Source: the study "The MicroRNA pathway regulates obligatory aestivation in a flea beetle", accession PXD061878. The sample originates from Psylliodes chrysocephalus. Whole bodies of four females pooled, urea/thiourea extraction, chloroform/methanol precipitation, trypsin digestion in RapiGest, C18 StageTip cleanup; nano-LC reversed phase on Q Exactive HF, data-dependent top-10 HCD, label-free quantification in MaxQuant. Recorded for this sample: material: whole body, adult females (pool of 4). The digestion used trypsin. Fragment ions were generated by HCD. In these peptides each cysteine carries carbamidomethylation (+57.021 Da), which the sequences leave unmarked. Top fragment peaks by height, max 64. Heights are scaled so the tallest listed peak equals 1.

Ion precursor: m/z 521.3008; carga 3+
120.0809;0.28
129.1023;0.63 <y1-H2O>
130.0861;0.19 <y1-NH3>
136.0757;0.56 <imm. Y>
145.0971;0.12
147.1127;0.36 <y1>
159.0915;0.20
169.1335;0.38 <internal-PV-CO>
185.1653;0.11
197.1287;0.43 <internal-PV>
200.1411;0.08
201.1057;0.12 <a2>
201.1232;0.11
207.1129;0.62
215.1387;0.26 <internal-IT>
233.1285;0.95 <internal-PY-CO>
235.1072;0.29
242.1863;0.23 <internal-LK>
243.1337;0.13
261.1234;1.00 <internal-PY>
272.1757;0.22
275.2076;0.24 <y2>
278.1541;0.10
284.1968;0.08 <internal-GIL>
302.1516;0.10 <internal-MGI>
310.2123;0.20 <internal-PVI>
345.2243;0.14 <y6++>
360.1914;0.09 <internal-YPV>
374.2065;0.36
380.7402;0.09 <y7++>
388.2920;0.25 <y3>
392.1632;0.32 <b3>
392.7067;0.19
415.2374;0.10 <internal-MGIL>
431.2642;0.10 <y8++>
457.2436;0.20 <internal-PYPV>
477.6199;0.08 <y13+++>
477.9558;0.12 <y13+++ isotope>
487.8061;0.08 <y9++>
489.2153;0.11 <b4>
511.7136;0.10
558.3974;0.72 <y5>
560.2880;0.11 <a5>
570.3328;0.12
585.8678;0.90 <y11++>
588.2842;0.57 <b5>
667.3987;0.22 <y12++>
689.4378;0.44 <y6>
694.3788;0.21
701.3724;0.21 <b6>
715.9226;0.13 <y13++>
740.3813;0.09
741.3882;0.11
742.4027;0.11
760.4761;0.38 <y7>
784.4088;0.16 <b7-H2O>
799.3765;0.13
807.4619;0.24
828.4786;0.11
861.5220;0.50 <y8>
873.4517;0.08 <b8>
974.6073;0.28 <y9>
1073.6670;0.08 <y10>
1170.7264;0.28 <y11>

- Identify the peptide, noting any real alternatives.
  MPYPVITAMGILKK (confidence 99%)